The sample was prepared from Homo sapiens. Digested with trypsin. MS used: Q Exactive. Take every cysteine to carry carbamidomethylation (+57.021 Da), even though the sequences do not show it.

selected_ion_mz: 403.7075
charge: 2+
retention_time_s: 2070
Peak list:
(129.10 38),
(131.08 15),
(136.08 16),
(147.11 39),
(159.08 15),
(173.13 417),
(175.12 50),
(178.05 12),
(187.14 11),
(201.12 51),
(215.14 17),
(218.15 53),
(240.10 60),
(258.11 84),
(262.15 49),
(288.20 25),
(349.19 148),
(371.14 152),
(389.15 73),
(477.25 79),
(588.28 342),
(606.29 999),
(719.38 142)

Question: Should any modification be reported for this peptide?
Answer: No modification to report.

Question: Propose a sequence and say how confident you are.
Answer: {"SLEQMAK": 0.99}

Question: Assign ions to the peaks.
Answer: y1-H2O+ 129.10, y1+ 147.11, a2+ 173.13, b2+ 201.12, y2+ 218.15, EQ-H2O internal 240.10, EQ internal 258.11, y3+ 349.19, EQM-H2O internal 371.14, EQM internal 389.15, y4+ 477.25, y5-H2O+ 588.28, y5+ 606.29, y6+ 719.38

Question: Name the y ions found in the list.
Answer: y1, y2, y3, y4, y5 and y6.

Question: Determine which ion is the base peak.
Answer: m/z 606.29 is y5+: the last 5 residues (EQMAK), charge 1+.